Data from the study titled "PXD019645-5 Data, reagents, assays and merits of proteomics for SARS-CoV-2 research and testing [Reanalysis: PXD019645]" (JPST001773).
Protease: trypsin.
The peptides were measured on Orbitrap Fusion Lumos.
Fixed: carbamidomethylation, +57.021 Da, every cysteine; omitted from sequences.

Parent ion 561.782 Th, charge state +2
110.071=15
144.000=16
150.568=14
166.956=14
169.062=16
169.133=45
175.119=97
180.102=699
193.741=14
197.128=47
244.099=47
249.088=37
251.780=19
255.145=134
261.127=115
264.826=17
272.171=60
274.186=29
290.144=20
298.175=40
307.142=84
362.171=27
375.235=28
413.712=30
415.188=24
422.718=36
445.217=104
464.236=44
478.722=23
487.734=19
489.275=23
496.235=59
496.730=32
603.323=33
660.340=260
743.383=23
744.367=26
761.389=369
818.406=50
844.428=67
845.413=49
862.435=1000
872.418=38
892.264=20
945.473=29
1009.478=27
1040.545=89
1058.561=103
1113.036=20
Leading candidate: LM[Oxidation]TTGNNTVR
Assignment confidence: 0.99
Modified residues: oxidation on M2; Elemental formula: C44H79N15O17S; Backbone bonds with an ion: 9 of 9; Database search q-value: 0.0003; Measured neutral mass: 1121.549 Da
Assignments: 175.12 y1+ | 197.13 b2-CH4SO+ | 249.09 internal M[Oxidation]T | 261.13 b2+ | 274.19 y2+ | 298.18 b3-CH4SO+ | 362.17 b3+ | 375.24 y3+ | 422.72 y8-H2O++ | 489.28 y4+ | 496.24 y9-H2O++ | 496.73 y9-NH3++ | 603.32 y5+ | 660.34 y6+ | 743.38 y7-H2O+ | 744.37 y7-NH3+ | 761.39 y7+ | 844.43 y8-H2O+ | 845.41 y8-NH3+ | 862.44 y8+ | 945.47 y9-CH4SO+ | 1009.48 y9+